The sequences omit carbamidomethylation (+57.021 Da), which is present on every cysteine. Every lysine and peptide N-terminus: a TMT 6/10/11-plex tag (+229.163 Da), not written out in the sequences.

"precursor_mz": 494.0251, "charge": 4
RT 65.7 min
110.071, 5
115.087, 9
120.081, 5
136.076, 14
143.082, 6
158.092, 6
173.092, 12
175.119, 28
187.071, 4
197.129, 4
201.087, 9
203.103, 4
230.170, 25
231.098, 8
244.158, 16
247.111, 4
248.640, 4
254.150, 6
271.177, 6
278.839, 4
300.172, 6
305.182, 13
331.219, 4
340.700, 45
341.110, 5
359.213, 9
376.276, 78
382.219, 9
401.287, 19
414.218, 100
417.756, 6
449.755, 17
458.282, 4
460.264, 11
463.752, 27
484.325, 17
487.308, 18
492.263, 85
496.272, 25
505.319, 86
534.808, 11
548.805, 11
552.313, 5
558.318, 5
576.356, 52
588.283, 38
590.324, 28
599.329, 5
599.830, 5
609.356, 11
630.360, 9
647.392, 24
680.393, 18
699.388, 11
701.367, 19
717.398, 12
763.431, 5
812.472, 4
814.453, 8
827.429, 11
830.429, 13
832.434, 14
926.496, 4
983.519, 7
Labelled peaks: 110.071 [immonium H]; 115.087 [int(AA-CO)]; 143.082 [int(AA)]; 173.092 [int(EA-CO)]; 201.087 [int(EA)]; 203.103 [int(TE-CO)]; 230.170 [intact tag]; 231.098 [int(TE)]; 244.158 [y2-H2O²⁺]; 247.111 [int(M(ox)V)]; 248.640 [b2²⁺]; 305.182 [b3²⁺]; 331.219 [a1]; 340.700 [b4²⁺]; 359.213 [b1]; 376.276 [y1]; 414.218 [b5²⁺]; 463.752 [b6²⁺]; 487.308 [y2-H2O]; 492.263 [b7²⁺]; 496.272 [b2]; 505.319 [y2]; 548.805 [b8²⁺]; 576.356 [y3]; 590.324 [b9-H2O²⁺]; 599.329 [b9²⁺]; 599.830 [b9²⁺+i]; 609.356 [b3]; 647.392 [y4]; 680.393 [b4]; 763.431 [b5-CH4SO]; 827.429 [b5]; 926.496 [b6]; 983.519 [b7]
Interpretation: EHLAM(ox)VGLTEAAEK
Est. probability: 0.99
Modifications: oxidation on M5; Molecular formula: C80[13C]8H147N19[15N]2O27S; Calculated monoisotopic mass: 1972.0705 Da; Backbone bonds with an ion: 13 of 13; Residues the ladder does not order: none
Likely co-fragmented peptide: EGGDILR (2+, m/z 494.79): 175.119 [y1]; 401.287 [y3]; 588.283 [b4]; 630.360 [y6]; 701.367 [b5]; 814.453 [b6]

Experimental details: The sample under study is from Synechococcus elongatus PCC 7942 = FACHB-805. The study asks how the circadian clock controls glycogen metabolism in the cyanobacterium Synechococcus elongatus PCC 7942, focusing on rhythmic condensation of glycogen synthase GlgA. Cells collected at dawn and dusk were separated into insoluble pellet and soluble supernatant fractions, and their proteomes were compared by TMT-labelled quantitative proteomics. Sample details: strain: PCC 7942; time: dawn; extract: insoluble pellet fraction. Proteolysis: trypsin. Setup: Orbitrap Fusion Lumos, HCD.